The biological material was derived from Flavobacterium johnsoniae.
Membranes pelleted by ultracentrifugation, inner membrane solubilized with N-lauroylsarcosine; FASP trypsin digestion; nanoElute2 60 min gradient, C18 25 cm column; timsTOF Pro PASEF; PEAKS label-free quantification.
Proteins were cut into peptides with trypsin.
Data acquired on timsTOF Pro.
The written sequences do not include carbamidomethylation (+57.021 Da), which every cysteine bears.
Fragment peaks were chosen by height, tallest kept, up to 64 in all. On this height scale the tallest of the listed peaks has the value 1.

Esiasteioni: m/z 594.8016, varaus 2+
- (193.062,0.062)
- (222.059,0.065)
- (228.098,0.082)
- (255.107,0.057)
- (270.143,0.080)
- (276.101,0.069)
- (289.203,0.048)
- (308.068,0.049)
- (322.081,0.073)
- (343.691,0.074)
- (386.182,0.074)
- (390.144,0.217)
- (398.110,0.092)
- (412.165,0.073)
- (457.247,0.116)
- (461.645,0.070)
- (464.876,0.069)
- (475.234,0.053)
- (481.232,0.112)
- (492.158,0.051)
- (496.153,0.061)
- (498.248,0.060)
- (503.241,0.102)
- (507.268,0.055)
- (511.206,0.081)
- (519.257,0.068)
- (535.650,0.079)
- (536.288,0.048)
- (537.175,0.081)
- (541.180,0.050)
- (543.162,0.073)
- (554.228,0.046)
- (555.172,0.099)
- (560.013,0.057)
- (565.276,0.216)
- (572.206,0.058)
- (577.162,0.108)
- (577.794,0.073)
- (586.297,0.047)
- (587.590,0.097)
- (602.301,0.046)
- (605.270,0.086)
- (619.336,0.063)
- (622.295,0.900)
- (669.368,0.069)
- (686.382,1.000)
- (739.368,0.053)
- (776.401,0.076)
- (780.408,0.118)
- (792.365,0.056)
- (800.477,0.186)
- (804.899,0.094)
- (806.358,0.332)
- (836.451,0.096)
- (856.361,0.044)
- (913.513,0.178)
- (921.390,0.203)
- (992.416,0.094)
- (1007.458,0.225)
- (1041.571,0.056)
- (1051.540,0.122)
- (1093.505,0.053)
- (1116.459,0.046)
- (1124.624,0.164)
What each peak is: 686.382 y6+; 343.691 y6++; 913.513 y8+ +NI; 1041.571 y9+ +Q; 276.101 b2+ +M[Oxidation]Q; 390.144 b3+ +N; 586.297 precursor-NH3++
Peptide: M[Oxidation]QNIPSVDLR
Probability correct: 0.90
Modified residues: oxidation on M1; Monoisotopic mass: 1187.5969 Da; Precursor error: -6.9 ppm; Intensity explained: 22%; Bonds covered: 4 of 9; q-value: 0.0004; Order not shown by the fragments: P5-R10